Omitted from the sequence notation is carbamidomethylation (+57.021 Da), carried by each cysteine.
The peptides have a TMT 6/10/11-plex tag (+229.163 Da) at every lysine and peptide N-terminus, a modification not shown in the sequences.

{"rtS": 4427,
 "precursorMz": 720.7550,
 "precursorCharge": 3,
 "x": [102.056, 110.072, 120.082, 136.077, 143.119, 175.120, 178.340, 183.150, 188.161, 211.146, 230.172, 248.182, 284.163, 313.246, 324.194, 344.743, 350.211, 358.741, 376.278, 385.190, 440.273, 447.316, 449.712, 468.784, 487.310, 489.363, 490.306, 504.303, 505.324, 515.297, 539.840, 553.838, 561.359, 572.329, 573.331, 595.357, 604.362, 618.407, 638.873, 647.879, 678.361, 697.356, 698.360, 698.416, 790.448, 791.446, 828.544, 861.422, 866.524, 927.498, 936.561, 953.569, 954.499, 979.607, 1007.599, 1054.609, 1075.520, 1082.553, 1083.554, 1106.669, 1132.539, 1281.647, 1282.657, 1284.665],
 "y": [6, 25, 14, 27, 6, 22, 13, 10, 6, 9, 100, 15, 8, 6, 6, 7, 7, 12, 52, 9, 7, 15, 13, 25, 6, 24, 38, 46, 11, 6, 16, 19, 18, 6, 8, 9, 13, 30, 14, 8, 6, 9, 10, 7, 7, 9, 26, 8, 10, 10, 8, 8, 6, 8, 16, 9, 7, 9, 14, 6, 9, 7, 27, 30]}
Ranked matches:
1. KEYGAVTSFTELK - high
Mods: only the fixed ones | Precursor error: -0.7 ppm | Bond coverage: 10 of 12 | Measured neutral mass: 2159.243 Da
Labelled peaks: 102.056 (imm. E); 120.082 (imm. F); 136.077 (imm. Y); 230.172 (whole tag); 358.741 (b2²⁺); 376.278 (y1); 440.273 (b3²⁺); 468.784 (b4²⁺); 489.363 (y2); 504.303 (b5²⁺); 553.838 (b6²⁺); 595.357 (b7-H2O²⁺); 604.362 (b7²⁺); 618.407 (y3); 638.873 (b8-H2O²⁺); 647.879 (b8²⁺); 866.524 (y5); 936.561 (b4); 979.607 (a5); 1007.599 (b5); 1054.609 (y7); 1106.669 (b6)

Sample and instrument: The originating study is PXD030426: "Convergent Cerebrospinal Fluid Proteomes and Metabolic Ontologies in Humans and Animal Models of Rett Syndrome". The study covers Homo sapiens and Rattus norvegicus. Proteins were subjected to digestion with trypsin. MS/MS on Orbitrap Fusion Lumos, fragmentation by HCD.